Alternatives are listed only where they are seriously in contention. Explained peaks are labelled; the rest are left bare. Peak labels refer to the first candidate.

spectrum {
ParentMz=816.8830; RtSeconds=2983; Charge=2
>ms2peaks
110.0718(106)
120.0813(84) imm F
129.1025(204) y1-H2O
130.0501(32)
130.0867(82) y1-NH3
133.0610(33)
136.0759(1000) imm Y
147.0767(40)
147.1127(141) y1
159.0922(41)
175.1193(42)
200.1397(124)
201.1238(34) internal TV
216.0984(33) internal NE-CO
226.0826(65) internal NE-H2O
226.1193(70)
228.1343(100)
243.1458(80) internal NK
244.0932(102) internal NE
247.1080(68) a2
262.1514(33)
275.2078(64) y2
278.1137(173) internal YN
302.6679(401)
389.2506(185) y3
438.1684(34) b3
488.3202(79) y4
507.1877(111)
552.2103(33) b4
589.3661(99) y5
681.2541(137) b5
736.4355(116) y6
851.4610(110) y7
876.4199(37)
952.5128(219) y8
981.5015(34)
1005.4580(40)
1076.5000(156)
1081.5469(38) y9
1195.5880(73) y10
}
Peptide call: [-17.0265]-QYYNETDFTVNKK (confident)
Modified residues: cyclisation to pyroglutamate on the N-terminus | Formula: C74H105N17O25 | Monoisotopic mass: 1631.7468 Da | Precursor mass error: +2.9 ppm | Explained intensity: 70% | Observed mass: 1631.751 Da

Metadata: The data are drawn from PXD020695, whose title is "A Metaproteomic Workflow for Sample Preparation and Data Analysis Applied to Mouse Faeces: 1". Faecal microbial cells extracted in phosphate/Tween buffer, SDS lysis with bead beating, acetone/methanol precipitation, LysC/trypsin digestion, C18 StageTips; EASY-nLC 1200 with 20 cm C18 column, 113 min gradient, Q Exactive HF top-12 DDA with HCD. Sample details: organism: mouse gut metagenome; material: faeces. Peptides were produced with trypsin as the protease. For these measurements the instrument was Q Exactive HF and fragmentation was done by HCD.